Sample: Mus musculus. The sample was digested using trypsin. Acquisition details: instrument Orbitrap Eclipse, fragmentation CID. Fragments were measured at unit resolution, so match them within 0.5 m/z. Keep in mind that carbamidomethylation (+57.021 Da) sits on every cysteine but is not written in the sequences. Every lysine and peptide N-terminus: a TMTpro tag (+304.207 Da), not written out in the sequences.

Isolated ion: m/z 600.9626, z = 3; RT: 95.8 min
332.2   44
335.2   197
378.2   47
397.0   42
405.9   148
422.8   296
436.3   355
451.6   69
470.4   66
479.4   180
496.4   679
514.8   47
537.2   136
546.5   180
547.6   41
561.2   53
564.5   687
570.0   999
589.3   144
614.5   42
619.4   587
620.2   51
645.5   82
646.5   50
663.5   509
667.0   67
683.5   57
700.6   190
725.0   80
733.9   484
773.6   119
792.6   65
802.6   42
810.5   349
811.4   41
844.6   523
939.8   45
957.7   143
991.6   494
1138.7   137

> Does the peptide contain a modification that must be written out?
Modifications to report: none.

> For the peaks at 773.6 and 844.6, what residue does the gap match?
The interval measures 71.0 and matches alanine (A), residue mass 71.0.

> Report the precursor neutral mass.
Evaluating 3 × (m/z − 1.00728) gives 1799.866 Da.

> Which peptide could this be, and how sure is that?
MSSYAFFVQTCR, 95%

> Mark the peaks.
mz,ion
335.2,y2
397.0,y6-H2O^2+
405.9,y6^2+
422.8,b5^2+
436.3,y3
470.4,y7-H2O^2+
479.4,y7^2+
496.4,b6^2+
514.8,y8^2+
546.5,y4-H2O
547.6,y4-H2O isotope
564.5,y4
570.0,b7^2+
619.4,b8^2+
645.5,y5-H2O
663.5,y5
725.0,b10-H2O^2+
733.9,b10^2+
773.6,b4
810.5,y6
811.4,y6 isotope
844.6,b5
957.7,y7
991.6,b6
1138.7,b7